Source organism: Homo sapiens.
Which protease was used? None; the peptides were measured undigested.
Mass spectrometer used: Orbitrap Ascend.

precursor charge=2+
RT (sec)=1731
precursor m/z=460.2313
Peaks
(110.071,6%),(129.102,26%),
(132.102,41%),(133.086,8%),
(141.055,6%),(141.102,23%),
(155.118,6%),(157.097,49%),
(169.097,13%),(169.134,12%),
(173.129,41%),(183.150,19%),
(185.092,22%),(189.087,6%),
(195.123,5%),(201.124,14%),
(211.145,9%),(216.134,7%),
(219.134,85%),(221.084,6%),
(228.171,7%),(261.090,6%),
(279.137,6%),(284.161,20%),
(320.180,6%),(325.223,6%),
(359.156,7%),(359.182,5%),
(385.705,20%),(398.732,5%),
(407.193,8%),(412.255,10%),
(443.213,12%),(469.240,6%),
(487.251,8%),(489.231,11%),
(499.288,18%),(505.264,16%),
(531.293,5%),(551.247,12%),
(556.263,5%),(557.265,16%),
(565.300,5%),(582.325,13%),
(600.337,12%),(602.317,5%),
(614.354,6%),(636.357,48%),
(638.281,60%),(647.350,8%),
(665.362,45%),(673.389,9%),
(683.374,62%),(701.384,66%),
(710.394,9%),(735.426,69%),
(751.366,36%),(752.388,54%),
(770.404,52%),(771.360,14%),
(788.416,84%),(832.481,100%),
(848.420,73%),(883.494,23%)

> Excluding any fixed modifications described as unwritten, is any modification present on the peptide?
No.

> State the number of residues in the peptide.
Its length is 9 residues.

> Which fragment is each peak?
{"y3": 407.193, "y5": 551.247, "y6": 638.281, "y7": 751.366, "y8": 848.420, "b2": 169.097, "b8": 770.404, "b8^2": 385.705, "y2-H2O": 261.090, "b8-H2O": 752.388, "a2": 141.102}

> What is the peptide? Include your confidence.
* APLSGSKEM | 0.99
Likely interfering peptide: SPVKSTTSI (2+, m/z 460.26): y1 132.102, b2 185.092, y2 219.134, b3 284.161, y3 320.180, b4 412.255, b5 499.288, b6 600.337, y6 636.357, b7 701.384, y7 735.426, b8 788.416, y8 832.481